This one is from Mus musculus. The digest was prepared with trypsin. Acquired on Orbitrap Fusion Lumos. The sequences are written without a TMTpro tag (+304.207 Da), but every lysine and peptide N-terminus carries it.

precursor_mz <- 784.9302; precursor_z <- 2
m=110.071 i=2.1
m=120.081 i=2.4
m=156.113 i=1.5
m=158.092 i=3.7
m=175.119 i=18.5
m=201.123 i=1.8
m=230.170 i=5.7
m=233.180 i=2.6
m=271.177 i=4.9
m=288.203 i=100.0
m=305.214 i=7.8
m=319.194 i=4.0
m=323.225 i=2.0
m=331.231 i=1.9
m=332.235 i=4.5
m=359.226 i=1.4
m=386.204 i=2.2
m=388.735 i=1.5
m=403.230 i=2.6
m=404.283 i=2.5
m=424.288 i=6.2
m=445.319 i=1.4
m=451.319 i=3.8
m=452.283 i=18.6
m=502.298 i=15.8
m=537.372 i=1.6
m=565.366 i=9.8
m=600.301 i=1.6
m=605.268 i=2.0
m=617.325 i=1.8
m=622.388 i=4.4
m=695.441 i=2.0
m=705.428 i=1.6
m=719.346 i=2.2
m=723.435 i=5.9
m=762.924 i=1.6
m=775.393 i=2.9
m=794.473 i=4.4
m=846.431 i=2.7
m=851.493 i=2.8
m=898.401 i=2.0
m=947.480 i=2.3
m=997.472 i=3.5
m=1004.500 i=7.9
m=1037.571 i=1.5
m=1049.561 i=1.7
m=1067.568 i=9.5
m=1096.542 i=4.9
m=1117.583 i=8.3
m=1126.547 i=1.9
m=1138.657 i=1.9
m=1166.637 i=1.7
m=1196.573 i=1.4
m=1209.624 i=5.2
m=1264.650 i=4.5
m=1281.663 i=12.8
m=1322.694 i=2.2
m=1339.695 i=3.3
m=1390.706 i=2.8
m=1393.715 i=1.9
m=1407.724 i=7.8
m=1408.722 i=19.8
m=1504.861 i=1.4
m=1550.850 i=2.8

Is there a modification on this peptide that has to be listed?
No reportable modification.

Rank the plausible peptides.
FLGTAGTDVDLR
Certainty: 90%
Next best: nothing close

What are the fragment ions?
[(288.203, "y2"), (452.283, "b1"), (175.119, "y1"), (502.298, "y4"), (1281.663, "b10"), (565.366, "b2"), (1067.568, "b8"), (1117.583, "y11"), (1004.500, "y10"), (305.214, "cleaved tag"), (424.288, "a1"), (723.435, "b4"), (271.177, "y2-17"), (622.388, "b3"), (794.473, "b5"), (158.092, "y1-17"), (775.393, "y7"), (851.493, "b6"), (846.431, "y8"), (403.230, "y3"), (120.081, "Imm-F"), (947.480, "y9"), (386.204, "y3-17"), (695.441, "a4"), (617.325, "y5"), (1049.561, "b8-18"), (1166.637, "b9"), (537.372, "a2"), (600.301, "y5-17"), (705.428, "b4-18")]